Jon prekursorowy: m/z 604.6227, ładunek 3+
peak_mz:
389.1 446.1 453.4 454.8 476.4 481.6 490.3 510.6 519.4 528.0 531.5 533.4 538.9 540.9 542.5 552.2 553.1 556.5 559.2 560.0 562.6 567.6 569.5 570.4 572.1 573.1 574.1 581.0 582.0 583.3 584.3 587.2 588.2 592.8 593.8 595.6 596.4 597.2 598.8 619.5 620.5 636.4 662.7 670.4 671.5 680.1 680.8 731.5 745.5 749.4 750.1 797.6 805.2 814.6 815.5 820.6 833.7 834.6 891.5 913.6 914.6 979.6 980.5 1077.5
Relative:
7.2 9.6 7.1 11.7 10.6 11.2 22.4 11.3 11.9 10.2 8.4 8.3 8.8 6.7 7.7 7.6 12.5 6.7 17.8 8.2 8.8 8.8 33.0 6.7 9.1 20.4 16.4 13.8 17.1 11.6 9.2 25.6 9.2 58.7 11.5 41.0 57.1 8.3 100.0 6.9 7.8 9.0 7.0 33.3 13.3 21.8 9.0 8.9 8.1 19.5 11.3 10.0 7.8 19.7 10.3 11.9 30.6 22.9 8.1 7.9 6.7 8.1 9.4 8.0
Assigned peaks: no assignments
Best hit: unknown
Measured neutral mass: 1810.846 Da

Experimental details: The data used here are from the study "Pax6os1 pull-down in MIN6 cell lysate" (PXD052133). The sample comes from Mus musculus. Streptavidin-aptamer tagged RNA bait on streptavidin beads, incubated with SILAC MIN6 lysate (heavy: Pax6os1; light: Slc16a1 3' UTR control), biotin elution; Orbitrap Fusion LC-MS/MS. Sample details: strain: MIN6; material: cell lysate; treatment: RNA pull-down; bait: Pax6os1 (heavy) mixed with Slc16a1 3' UTR control (light). The digest was prepared with trypsin. The spectra come from Orbitrap Fusion, and fragmentation was by CID. Fragments were measured at unit resolution, so match them within 0.5 m/z.